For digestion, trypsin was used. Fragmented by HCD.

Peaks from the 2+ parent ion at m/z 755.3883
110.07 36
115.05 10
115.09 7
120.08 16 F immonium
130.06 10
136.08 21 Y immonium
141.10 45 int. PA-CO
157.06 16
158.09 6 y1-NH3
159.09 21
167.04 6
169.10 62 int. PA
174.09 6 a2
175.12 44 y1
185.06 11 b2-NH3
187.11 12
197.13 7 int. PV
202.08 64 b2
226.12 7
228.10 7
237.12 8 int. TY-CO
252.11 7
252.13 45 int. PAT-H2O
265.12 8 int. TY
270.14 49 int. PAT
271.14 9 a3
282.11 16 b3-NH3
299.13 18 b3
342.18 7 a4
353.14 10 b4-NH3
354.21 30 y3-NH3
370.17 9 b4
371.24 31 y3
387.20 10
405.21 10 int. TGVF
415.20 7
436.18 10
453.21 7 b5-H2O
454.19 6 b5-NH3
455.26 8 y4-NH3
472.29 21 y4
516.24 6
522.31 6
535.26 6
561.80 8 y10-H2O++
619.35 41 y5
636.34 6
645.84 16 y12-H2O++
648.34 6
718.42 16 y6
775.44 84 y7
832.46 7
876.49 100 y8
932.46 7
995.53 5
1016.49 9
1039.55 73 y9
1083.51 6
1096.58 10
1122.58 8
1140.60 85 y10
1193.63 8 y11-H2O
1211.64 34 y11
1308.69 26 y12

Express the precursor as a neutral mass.
A neutral mass of 1508.762 Da follows from (m/z − 1.00728) × 2.

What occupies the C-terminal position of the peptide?
R, that is, arginine.

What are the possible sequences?
SNPATYTGVFTPVR, confident, 99%